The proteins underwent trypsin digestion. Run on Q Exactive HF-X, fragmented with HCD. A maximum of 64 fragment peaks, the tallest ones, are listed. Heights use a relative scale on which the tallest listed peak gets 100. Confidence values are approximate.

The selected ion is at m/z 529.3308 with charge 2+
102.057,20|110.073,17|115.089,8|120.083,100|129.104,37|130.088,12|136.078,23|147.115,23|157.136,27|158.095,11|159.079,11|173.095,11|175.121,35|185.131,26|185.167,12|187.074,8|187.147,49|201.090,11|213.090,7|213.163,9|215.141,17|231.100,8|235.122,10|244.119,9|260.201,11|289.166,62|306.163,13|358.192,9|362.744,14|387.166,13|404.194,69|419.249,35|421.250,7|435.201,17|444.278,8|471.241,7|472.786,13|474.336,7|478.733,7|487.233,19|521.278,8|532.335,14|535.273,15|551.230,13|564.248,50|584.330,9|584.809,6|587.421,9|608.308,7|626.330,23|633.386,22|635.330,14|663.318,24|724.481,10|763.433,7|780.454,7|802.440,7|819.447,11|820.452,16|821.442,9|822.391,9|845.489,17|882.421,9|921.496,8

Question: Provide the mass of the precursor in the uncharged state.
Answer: Evaluating 2 × (m/z − 1.00728) gives 1056.647 Da.

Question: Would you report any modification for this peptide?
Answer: No, nothing to report.

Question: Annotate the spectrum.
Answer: {"110.073": "immonium H", "129.104": "y1-H2O", "130.088": "y1-NH3", "136.078": "immonium Y", "147.115": "y1", "260.201": "y2", "362.744": "y6++", "444.278": "y7++", "471.241": "b4", "472.786": "y8++", "474.336": "y4", "584.330": "b5", "587.421": "y5", "724.481": "y6", "780.454": "b7-H2O"}

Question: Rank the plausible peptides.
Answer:
* LGYHIITLK (very strong, 99%)

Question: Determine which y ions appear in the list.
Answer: y1, y2, y4, y5, y6, y7 and y8.

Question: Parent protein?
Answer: DUF5590 domain-containing protein (RAK27_17655, A0AAW9K3X5, Carnobacterium maltaromaticum), residues 139 to 147.